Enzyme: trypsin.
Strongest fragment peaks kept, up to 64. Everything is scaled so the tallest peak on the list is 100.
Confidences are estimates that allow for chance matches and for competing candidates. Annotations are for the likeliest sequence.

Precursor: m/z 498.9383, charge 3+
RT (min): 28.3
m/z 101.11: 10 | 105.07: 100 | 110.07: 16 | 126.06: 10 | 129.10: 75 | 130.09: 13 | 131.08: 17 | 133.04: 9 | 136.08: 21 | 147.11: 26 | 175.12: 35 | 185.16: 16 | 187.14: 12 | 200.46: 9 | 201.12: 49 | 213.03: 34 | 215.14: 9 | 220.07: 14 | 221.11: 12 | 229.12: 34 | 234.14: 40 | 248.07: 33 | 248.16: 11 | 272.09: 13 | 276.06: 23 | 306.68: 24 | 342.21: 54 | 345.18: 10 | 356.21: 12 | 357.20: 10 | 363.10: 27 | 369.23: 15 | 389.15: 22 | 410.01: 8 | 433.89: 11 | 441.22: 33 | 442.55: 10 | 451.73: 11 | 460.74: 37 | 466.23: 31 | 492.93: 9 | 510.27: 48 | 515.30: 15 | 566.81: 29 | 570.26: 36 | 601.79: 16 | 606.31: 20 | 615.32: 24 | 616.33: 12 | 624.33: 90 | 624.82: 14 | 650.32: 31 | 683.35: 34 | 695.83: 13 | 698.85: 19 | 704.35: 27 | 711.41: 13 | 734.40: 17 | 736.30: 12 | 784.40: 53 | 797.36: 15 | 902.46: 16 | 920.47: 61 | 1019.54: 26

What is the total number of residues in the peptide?
Peptide length = 12 residues.

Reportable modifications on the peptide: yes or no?
Negative.

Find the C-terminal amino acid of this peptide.
Arginine, i.e. R.

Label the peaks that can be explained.
101.11 a1, 110.07 immonium H, 175.12 y1, 221.11 y3++, 306.68 b5++, 356.21 b6++, 369.23 b3-NH3, 441.22 y3, 492.93 precursor-H2O+++, 515.30 b4, 570.26 y4, 683.35 y5, 711.41 b6, 784.40 y6

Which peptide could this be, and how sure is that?
KRTEPVTLEHER (confidence 0.99)
Probably co-isolated: SC[Carbamidomethyl]DLVGEKDKESK, 3+, precursor 498.91. Ions: 147.11 y1, 234.14 y2, 248.07 b2, 363.10 b3, 606.31 y5, 734.40 y6, 920.47 y8, 1019.54 y9